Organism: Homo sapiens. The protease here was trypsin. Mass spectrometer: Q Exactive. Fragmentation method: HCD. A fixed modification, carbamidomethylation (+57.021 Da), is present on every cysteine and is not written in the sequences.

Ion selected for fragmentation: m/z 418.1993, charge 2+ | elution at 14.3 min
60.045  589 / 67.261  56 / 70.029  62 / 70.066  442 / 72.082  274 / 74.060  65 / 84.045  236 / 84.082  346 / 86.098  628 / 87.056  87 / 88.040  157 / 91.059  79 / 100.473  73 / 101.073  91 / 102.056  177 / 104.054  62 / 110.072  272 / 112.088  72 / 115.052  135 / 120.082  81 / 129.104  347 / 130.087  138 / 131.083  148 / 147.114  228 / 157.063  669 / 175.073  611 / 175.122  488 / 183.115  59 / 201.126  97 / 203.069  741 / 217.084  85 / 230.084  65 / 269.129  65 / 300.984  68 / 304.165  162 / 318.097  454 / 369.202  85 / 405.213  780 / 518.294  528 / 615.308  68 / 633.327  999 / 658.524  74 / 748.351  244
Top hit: SDDLTER
Match confidence: 99%
Modified residues: none
Elemental formula: C32H54N10O16
Intensity explained: 62%
Bond coverage: 6 of 6
Source protein: Prohibitin 1 (PHB1, P35232)
Organism: Homo sapiens
Measured neutral mass: 834.384 Da
Specificity: one end was not made by the enzyme
Stretches of unproven order: none
What each peak is:
m/z 60.045: a1+
m/z 74.060: imm(T)
m/z 84.045: imm(E-H2O)
m/z 86.098: imm(L/I)
m/z 88.040: imm(D)
m/z 102.056: imm(E)
m/z 112.088: imm(R-NH3)
m/z 175.073: a2+
m/z 175.122: y1+
m/z 203.069: b2+
m/z 304.165: y2+
m/z 318.097: b3+
m/z 405.213: y3+
m/z 518.294: y4+
m/z 633.327: y5+
m/z 748.351: y6+